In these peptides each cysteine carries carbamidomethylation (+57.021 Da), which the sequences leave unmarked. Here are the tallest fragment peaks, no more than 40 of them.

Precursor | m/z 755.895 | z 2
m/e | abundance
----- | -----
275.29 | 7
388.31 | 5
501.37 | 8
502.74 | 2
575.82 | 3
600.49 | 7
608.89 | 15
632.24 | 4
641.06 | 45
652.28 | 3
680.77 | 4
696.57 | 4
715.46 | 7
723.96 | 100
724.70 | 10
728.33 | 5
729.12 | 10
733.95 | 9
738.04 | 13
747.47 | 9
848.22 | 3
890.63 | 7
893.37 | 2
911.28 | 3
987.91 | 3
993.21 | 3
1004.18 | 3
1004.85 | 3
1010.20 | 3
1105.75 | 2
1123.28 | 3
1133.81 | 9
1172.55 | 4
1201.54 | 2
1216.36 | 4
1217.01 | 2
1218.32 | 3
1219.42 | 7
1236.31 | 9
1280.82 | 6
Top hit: TEM[+15.9949]ENE[+14.0157]FVLIKK (high)
Intensity explained: 29%
Backbone bonds with an ion: 8 of 11
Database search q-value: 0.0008
Source protein: Keratin, type II cytoskeletal 8 (KRT8, P05787)
Organism: Homo sapiens
Stretches of unproven order: T1-E2, E6-F7
Identified fragments:
ion	m/z
y2	275.29
y3	388.31
y4	501.37
y5	600.49
y7	890.63
y8^2	502.74
y9	1133.81
y10	1280.82
y10^2	641.06
b7	911.28
b7-18	893.37

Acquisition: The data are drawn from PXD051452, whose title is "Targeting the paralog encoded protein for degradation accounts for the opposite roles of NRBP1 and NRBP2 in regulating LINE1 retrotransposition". Sample origin: Homo sapiens. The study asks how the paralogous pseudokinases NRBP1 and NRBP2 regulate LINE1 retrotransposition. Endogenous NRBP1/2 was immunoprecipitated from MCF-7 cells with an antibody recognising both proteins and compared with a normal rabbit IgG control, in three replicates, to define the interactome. Sample conditions: strain: MCF-7; material: cells; extract: immunoprecipitate, in-gel trypsin digest. The enzyme used for digestion was trypsin. Fragments were measured at unit resolution, so match them within 0.5 m/z.